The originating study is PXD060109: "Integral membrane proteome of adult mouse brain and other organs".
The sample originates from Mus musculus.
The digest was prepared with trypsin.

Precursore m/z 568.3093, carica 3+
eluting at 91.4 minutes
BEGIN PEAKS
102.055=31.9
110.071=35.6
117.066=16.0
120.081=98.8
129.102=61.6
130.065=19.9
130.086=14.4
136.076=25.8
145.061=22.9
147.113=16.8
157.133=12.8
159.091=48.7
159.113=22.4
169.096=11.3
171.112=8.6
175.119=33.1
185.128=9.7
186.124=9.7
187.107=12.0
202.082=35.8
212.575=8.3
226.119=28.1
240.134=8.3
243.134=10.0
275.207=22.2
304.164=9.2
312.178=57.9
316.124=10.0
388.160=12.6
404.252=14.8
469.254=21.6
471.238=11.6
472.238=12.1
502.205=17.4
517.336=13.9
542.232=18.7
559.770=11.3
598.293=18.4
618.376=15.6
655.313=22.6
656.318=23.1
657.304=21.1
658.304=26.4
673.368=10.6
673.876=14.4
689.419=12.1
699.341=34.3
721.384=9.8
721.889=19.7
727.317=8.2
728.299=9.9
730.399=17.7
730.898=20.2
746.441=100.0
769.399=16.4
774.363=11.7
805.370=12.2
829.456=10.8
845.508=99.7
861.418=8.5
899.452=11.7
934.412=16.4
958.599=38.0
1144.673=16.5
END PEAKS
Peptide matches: {"GSVNSNWIVGATLEKK": "99%"}
Error: +0.6 ppm | Share of listed intensity explained: 47% | Bonds covered: 12 of 15 | Source protein: Mitochondrial import receptor subunit TOM40 homolog (Tomm40, Q9QYA2) | Organism: Mus musculus | Observed mass: 1701.906 Da | Order not fixed by the main ion series: G1-S2, N4-N6
Assigned peaks:
- 102.055: Imm-E
- 117.066: a2
- 129.102: y1-H2O
- 130.086: y1-NH3
- 145.061: b2
- 147.113: y1
- 159.091: Imm-W
- 226.119: b3-H2O
- 275.207: y2
- 316.124: int NSN
- 388.160: int SNW
- 404.252: y3
- 502.205: int NSNW
- 517.336: y4
- 618.376: y5
- 689.419: y6
- 721.889: y13-NH3++
- 727.317: b7-H2O
- 728.299: b7-NH3
- 730.399: y13++
- 730.898: y13++ M+1
- 746.441: y7
- 845.508: y8
- 958.599: y9
- 1144.673: y10